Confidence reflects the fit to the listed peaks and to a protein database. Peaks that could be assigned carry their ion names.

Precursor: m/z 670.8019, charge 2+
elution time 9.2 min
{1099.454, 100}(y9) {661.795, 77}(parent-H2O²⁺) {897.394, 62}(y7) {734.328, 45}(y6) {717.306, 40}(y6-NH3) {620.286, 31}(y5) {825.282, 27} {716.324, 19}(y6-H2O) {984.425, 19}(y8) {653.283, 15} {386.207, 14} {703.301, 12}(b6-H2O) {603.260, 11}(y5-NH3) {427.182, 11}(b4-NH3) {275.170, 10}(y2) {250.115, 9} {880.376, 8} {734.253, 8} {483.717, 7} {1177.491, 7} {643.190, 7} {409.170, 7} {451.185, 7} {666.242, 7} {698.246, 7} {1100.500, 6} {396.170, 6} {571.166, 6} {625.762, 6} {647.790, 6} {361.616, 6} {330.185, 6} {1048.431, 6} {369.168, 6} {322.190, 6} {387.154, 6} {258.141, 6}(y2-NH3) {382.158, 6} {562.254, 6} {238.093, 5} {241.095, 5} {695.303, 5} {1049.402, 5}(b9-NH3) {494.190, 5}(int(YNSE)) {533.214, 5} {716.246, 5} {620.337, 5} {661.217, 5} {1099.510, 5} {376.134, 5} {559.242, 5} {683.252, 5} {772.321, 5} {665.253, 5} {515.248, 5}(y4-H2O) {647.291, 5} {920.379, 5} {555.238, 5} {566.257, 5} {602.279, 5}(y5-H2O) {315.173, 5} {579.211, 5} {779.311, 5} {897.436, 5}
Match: QIDSYNSEEQK, 99%
Modifications: none
Formula: C55H85N15O24
Error: +0.0 ppm
Bond coverage: 6 of 10
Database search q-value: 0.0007
Neutral mass: 1339.589 Da
Order taken from the database: Q1-I2, S7-E9, Q10-K11

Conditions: The sample was digested using trypsin. Measurements were performed with timsTOF Pro as the instrument.